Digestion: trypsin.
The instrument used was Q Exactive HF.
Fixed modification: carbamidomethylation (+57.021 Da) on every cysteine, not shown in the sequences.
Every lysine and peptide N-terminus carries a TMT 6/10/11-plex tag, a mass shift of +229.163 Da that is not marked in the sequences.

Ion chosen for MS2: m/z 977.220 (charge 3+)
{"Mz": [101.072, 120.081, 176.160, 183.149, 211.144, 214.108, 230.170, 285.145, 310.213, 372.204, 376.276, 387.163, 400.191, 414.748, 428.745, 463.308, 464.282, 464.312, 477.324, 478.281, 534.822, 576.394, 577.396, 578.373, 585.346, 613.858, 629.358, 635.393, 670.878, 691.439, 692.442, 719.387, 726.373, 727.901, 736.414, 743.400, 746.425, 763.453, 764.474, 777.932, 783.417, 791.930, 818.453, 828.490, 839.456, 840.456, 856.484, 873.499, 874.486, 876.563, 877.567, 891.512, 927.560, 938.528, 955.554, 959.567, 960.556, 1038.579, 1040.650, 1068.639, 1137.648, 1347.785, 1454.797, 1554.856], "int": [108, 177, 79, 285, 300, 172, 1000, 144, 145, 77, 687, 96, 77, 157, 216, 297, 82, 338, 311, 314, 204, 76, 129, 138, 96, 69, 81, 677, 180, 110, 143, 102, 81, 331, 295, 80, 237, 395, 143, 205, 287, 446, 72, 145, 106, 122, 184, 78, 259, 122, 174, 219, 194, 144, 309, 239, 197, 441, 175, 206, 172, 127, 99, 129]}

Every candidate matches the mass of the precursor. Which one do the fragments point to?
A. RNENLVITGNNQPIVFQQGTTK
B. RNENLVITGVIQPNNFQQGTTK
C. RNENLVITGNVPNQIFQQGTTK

Chosen: A (RNENLVITGNNQPIVFQQGTTK).

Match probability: 99%
Labelled peaks: [(101.072, "immonium Q"), (120.081, "immonium F"), (183.149, "int. PI-CO"), (211.144, "int. PI"), (230.170, "whole tag"), (310.213, "int. PIV"), (372.204, "b4²⁺"), (376.276, "y1"), (387.163, "int. TGNN"), (428.745, "b5²⁺"), (477.324, "y2"), (478.281, "b6²⁺"), (534.822, "b7²⁺"), (578.373, "y3"), (585.346, "b8²⁺"), (613.858, "b9²⁺"), (629.358, "b3"), (635.393, "y4"), (670.878, "b10²⁺"), (719.387, "b11-NH3²⁺"), (726.373, "b4-NH3"), (727.901, "b11²⁺"), (743.400, "b4"), (746.425, "y5-NH3"), (763.453, "y5"), (783.417, "b12-NH3²⁺"), (791.930, "b12²⁺"), (828.490, "a5"), (839.456, "b5-NH3"), (840.456, "b13²⁺"), (856.484, "b5"), (873.499, "y6-H2O"), (874.486, "y6-NH3"), (891.512, "y6"), (927.560, "a6"), (938.528, "b6-NH3"), (955.554, "b6"), (1038.579, "y7"), (1040.650, "a7"), (1068.639, "b7"), (1137.648, "y8"), (1347.785, "y10"), (1454.797, "b11")]